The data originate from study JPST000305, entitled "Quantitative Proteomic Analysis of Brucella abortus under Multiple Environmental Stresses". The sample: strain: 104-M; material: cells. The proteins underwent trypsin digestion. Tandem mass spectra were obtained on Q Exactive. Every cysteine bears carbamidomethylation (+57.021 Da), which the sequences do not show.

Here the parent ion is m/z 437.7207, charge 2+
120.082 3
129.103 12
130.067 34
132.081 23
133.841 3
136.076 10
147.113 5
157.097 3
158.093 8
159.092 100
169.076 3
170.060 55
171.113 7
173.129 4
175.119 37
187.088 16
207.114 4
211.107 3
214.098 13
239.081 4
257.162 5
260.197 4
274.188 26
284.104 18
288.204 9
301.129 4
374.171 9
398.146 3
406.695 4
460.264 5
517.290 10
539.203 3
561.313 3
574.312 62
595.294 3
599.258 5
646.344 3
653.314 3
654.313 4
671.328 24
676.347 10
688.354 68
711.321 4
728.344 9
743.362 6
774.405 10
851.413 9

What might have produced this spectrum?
{"WNGGWVR": "near certain, 99%"}

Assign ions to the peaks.
y1 (175.119); y2 (274.188); y3 (460.264); y4 (517.290); y5 (574.312); y6 (688.354); b2 (301.129); y1-NH3 (158.093); y2-NH3 (257.162); y6-NH3 (671.328); b2-NH3 (284.104); b4-NH3 (398.146); imm. W (159.092)